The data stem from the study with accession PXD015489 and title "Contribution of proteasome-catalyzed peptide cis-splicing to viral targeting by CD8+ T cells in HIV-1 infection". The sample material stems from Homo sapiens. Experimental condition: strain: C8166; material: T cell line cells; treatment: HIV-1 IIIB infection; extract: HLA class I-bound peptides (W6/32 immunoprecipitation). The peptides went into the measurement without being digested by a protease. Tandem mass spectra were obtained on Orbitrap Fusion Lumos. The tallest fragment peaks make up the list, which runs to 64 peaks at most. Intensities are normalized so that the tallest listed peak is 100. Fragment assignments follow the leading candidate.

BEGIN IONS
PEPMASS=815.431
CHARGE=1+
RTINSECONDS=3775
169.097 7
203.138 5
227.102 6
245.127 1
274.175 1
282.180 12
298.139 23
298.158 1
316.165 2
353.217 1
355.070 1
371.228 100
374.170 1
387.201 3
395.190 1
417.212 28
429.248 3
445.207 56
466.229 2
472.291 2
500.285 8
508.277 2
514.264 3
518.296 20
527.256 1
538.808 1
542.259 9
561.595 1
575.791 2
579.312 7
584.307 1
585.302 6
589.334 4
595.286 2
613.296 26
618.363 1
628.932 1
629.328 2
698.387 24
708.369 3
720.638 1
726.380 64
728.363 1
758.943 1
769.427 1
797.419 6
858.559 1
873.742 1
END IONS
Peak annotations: 169.10 internal PA | 203.14 y2 | 227.10 b2 | 245.13 internal FP | 274.18 y3 | 282.18 internal PAL | 298.14 b3 | 316.17 internal AFP | 353.22 y4-H2O | 371.23 y4 | 387.20 internal AFPA | 417.21 a4 | 429.25 internal FPAL | 445.21 b4 | 514.26 a5 | 518.30 y5 | 542.26 b5 | 585.30 a6 | 589.33 y6 | 595.29 b6-H2O | 613.30 b6 | 698.39 a7 | 708.37 b7-H2O | 726.38 b7 | 797.42 prec-H2O
Sequences that fit: {"PEAFPALA": "99%"}
Formula: C39H58N8O11; Matched intensity: 91%; Backbone bonds with an ion: 6 of 7; From protein: SERPINE1 mRNA-binding protein 1 (SERBP1, Q8NC51); Taxon: Homo sapiens